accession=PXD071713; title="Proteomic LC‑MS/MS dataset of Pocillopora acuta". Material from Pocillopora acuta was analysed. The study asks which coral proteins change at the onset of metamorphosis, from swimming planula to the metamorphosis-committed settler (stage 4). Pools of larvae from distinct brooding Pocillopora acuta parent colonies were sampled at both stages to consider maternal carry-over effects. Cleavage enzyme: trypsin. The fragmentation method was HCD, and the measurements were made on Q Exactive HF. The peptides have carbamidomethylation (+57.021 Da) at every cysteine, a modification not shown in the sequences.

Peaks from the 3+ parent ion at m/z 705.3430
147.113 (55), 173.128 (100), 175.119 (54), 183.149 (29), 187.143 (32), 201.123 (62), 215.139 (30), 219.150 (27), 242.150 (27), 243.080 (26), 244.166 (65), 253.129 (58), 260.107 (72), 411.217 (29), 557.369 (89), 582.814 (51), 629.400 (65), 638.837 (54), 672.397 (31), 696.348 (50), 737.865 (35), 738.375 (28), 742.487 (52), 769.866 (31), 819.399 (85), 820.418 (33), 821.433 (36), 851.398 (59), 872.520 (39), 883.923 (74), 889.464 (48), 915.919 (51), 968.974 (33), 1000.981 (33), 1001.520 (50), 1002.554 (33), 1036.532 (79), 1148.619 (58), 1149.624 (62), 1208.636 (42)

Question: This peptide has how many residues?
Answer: The peptide is 17 residues long.

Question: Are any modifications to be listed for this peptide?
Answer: Yes. Present: oxidation on M6.

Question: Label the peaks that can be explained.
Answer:
ion	m/z
y1	175.119
y6	821.433
y6++	411.217
y10++	638.837
y11++	696.348
y12++	769.866
y13++	851.398
y14++	915.919
y16++	1000.981
y12-CH4SO++	737.865
y13-CH4SO++	819.399
y14-CH4SO++	883.923
y16-CH4SO++	968.974

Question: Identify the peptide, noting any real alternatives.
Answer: LGIEYM(+15.99)DINLDTYPERR, probability 0.99

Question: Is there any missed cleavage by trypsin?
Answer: 1: after R16.

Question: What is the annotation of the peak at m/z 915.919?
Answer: m/z 915.919 is assigned as y14++, that is, the last 14 residues (EYMDINLDTYPERR), charge 2+.

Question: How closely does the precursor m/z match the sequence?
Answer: m/z calculated: 705.3456. Resulting error: -3.7 ppm.